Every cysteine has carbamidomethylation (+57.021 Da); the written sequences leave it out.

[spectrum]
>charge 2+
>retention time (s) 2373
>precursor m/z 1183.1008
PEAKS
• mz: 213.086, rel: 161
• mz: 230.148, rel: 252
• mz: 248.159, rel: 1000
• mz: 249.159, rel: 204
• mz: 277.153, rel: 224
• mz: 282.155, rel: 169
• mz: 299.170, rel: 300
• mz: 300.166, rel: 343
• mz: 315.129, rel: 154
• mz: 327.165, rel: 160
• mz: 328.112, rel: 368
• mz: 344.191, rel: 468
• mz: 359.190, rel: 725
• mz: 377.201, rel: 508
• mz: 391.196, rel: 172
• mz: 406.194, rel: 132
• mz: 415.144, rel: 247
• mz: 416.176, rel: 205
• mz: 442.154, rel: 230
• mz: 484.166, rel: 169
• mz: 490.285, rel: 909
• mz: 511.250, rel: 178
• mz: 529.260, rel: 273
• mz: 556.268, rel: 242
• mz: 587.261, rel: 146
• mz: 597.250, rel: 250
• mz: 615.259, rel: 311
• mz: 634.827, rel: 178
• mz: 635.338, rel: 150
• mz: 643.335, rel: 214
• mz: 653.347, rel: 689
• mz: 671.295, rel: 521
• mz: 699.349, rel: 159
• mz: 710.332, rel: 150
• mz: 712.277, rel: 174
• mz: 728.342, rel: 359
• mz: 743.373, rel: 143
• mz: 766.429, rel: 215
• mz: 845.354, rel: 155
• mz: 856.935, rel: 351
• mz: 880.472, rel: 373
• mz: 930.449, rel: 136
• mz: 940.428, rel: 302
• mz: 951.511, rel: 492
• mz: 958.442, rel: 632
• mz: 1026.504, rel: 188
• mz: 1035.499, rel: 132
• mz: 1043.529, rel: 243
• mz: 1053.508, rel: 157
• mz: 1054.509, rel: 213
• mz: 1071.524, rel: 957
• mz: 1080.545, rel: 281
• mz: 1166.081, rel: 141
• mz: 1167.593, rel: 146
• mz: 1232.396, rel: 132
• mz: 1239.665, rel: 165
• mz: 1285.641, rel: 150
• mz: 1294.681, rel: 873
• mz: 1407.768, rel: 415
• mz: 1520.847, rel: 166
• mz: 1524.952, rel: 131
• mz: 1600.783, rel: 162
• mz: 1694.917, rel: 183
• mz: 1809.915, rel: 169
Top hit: KTNPDDSSLILTEANLYLETK
Match probability: 0.99
Modifications: none; Precursor error: -8.0 ppm; Backbone bonds with an ion: 15 of 20; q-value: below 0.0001; Measured neutral mass: 2364.187 Da
Peak identities:
  213.086 internal PD
  230.148 b2
  248.159 y2
  249.159 internal LY-CO
  277.153 internal LY
  299.170 internal ANL
  315.129 internal EAN
  327.165 b3-NH3
  328.112 internal PDD
  344.191 b3
  359.190 y3-H2O
  377.201 y3
  391.196 internal NLY
  406.194 internal YLE
  415.144 internal PDDS
  416.176 internal TEAN
  442.154 internal NPDD
  490.285 y4
  556.268 b5
  615.259 internal PDDSSL
  635.338 y5-H2O
  643.335 b12(2+)
  653.347 y5
  671.295 b6
  743.373 b14(2+)
  766.429 y6
  845.354 b8
  856.935 b16(2+)
  880.472 y7
  930.449 a9
  940.428 b9-H2O
  951.511 y8
  958.442 b9
  1043.529 a10
  1053.508 b10-H2O
  1054.509 b10-NH3
  1071.524 b10
  1080.545 y9
  1167.593 b11-NH3
  1294.681 y11
  1407.768 y12
  1520.847 y13
  1694.917 y15

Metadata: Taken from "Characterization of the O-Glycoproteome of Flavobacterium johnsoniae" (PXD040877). The biological material was derived from Flavobacterium johnsoniae UW101. Conditions of this sample: strain: UW101; material: soluble fraction; extract: SDS-PAGE gel bands, trypsin digest. The proteins were cleaved with trypsin. Data acquired on Orbitrap Fusion Lumos.